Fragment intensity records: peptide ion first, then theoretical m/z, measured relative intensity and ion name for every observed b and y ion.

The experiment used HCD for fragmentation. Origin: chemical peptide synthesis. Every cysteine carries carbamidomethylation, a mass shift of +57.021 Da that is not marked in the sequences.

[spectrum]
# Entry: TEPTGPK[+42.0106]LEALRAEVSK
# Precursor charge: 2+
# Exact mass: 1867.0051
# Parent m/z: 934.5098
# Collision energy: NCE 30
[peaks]
(147.1128,4) (y1)
(231.0975,10) (b2)
(234.1448,13) (y2)
(328.1503,1) (b3)
(333.2133,8) (y3)
(486.2195,1) (b5)
(533.2930,1) (y5)
(689.3940,5) (y6)
(691.9037,11) (y12 2+)
(720.4145,22) (y13 2+)
(753.3777,1) (b7)
(770.9383,9) (y14 2+)
(802.4781,1) (y7)
(819.4647,100) (y15 2+)
(873.5153,7) (y8)
(1002.5579,10) (y9)
(1115.6418,8) (y10)
(1382.8002,9) (y12)
(1439.8217,7) (y13)
(1540.8694,2) (y14)
(1637.9221,5) (y15)

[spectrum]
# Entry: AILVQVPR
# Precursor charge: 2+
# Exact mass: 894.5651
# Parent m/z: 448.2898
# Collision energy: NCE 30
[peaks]
(175.1190,3) (y1)
(185.1284,39) (b2)
(250.1530,1) (y4 2+)
(272.1717,12) (y2)
(298.2125,17) (b3)
(299.6872,3) (y5 2+)
(356.2292,2) (y6 2+)
(371.2401,14) (y3)
(397.2809,1) (b4)
(499.2987,67) (y4)
(598.3671,61) (y5)
(711.4512,100) (y6)

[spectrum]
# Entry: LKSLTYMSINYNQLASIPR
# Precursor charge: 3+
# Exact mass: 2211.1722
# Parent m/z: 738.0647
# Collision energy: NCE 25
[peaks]
(175.1190,7) (y1)
(242.1863,7) (b2)
(272.1717,47) (y2)
(385.2558,10) (y3)
(419.2306,3) (b7 2+)
(442.3024,2) (b4)
(449.7589,2) (y8 2+)
(472.2878,44) (y4)
(531.2905,2) (y9 2+)
(543.3250,100) (y5)
(576.3101,4) (b10 2+)
(588.3120,5) (y10 2+)
(656.4090,65) (y6)
(657.8417,6) (b11 2+)
(706.4134,7) (b6)
(714.8632,5) (b12 2+)
(753.8903,2) (y13 2+)
(778.8925,18) (b13 2+)
(784.4676,28) (y7)
(835.4346,6) (b14 2+)
(837.4539,13) (b7)
(898.5105,28) (y8)
(924.4859,10) (b8)
(1037.5699,12) (b9)
(1061.5739,13) (y9)
(1151.6129,16) (b10)
(1175.6167,14) (y10)
(1314.6763,6) (b11)
(1428.7191,5) (b12)
(1556.7777,3) (b13)

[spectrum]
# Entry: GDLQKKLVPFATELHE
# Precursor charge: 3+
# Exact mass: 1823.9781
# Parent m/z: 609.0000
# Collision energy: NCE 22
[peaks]
(441.7740,42) (b8 2+)
(472.2296,100) (y8 2+)
(699.3308,8) (y6)
(882.5407,25) (b8)
(943.4520,17) (y8)

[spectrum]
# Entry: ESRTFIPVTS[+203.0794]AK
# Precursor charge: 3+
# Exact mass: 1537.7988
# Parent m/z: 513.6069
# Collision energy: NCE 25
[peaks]
(147.1128,2) (y1)
(218.1499,1) (y2)
(311.1532,7) (b5 2+)
(367.6952,8) (b6 2+)
(373.1830,1) (b3)
(403.2187,63) (y6 2+)
(416.2216,15) (b7 2+)
(508.2613,1) (y3)
(609.3090,21) (y4)
(621.2991,75) (b5)
(708.3774,10) (y5)
(734.3832,100) (b6)
(805.4302,73) (y6)
(930.5043,3) (b8)

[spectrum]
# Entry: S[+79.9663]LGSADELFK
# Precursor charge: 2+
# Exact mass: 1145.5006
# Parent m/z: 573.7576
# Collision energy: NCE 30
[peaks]
(147.1128,14) (y1)
(281.0897,8) (b2)
(294.1812,14) (y2)
(338.1112,4) (b3)
(405.2056,2) (y7 2+)
(407.2653,6) (y3)
(536.3079,9) (y4)
(651.3348,12) (y5)
(722.3719,20) (y6)
(809.4039,75) (y7)
(866.4254,100) (y8)
(979.5095,8) (y9)